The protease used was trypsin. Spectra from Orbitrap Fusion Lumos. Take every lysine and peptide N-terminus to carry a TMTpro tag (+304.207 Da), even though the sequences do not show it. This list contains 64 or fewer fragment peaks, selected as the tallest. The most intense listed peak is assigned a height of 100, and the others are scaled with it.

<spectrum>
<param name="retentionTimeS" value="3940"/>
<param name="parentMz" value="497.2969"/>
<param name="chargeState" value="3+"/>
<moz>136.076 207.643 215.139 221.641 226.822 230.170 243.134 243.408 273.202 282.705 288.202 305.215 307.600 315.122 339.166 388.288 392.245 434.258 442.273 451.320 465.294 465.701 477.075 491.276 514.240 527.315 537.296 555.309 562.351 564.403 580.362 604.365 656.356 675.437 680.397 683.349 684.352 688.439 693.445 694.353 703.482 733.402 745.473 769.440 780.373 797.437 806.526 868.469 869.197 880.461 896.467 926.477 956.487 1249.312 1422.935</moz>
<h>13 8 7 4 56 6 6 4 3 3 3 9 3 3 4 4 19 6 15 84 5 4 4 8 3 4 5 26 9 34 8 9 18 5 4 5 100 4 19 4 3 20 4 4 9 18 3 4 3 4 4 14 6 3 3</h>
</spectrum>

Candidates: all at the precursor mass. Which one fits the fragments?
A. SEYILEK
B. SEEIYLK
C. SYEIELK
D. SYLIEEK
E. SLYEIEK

Which one? C, SYEIELK. A count of matched b and y ions gives 7 for A, 5 for B, 10 for C, 4 for D and 5 for E.

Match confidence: very strong
Ions assigned: 136.076 [imm. Y], 215.139 [internal EI-CO], 243.134 [internal EI], 282.705 [y2++], 305.215 [cleaved tag], 392.245 [b1+], 451.320 [y1+], 527.315 [a2+], 537.296 [b2-H2O+], 555.309 [b2+], 564.403 [y2+], 656.356 [a3+], 675.437 [y3-H2O+], 684.352 [b3+], 693.445 [y3+], 769.440 [a4+], 797.437 [b4+], 806.526 [y4+], 926.477 [b5+]